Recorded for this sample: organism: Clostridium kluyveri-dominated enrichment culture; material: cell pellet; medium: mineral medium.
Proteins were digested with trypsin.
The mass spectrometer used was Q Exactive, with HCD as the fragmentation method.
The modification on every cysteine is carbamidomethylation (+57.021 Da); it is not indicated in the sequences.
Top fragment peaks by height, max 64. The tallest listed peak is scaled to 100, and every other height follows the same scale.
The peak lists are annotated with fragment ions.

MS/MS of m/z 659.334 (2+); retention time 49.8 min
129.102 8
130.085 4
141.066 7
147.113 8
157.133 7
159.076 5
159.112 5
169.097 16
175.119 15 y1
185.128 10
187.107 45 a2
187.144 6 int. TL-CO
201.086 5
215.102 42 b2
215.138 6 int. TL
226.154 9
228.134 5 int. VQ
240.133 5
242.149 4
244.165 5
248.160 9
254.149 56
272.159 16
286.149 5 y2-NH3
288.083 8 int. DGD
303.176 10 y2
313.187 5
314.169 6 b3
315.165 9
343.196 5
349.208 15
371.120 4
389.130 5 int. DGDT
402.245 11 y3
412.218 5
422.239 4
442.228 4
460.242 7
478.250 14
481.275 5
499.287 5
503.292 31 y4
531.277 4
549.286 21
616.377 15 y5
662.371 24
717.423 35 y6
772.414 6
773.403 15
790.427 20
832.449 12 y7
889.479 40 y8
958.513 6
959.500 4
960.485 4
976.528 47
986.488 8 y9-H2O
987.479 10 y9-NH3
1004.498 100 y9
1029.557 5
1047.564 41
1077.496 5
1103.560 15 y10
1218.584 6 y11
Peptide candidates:
1. VDVDGDTLTVQR (99%)
Modifications: none; Formula: C54H92N16O22; Monoisotopic mass: 1316.6572 Da; Explained intensity: 49%; Bond coverage: 11 of 11; Stretches of unproven order: none